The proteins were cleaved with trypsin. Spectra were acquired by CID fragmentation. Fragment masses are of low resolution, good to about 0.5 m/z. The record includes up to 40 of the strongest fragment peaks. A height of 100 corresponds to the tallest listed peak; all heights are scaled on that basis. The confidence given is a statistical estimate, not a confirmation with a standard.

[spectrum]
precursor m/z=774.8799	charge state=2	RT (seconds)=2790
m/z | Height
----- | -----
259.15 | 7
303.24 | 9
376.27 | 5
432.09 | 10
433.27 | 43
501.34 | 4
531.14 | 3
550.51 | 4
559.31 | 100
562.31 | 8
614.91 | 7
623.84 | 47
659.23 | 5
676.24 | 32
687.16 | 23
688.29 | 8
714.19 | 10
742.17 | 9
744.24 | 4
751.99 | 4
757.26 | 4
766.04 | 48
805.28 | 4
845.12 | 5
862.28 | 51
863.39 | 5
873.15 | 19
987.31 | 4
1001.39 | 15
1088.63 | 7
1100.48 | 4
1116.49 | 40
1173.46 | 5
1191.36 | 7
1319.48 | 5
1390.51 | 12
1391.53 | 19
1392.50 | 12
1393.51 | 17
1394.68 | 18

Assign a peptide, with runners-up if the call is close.
[+42.0106]-MEEVRGENEGK[+229.1629]
Match probability: 99%

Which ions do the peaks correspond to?
559.31 -> y8++ | 862.28 -> y6+ | 766.04 -> precursor-H2O++ | 623.84 -> y9++ | 433.27 -> y2+ | 1116.49 -> b9+ | 676.24 -> y4+ | 687.16 -> b5+ | 873.15 -> b7+ | 1001.39 -> y7-NH3+ | 432.09 -> b3+ | 303.24 -> b2+ | 562.31 -> y3+ | 614.91 -> y9-H2O++ | 1173.46 -> b10+ | 863.39 -> y6+ M+1 | 376.27 -> y1+ | 744.24 -> b6+ | 805.28 -> y5+ | 987.31 -> b8+ | 1100.48 -> y8-NH3+ | 531.14 -> b4+

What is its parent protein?
Transcription elongation factor A protein-like 3 (Tceal3, Q8R0A5), residues 1 to 11; number of other genes with the same peptide: 1.

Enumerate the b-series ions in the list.
b2, b3, b4, b5, b6, b7, b8, b9 and b10.

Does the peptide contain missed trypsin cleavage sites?
The missed-cleavage count is 1, with no cut after R5.

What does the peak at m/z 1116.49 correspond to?
The peak at m/z 1116.49 comes from b9+, that is, the first 9 residues (MEEVRGENE), charge 1+.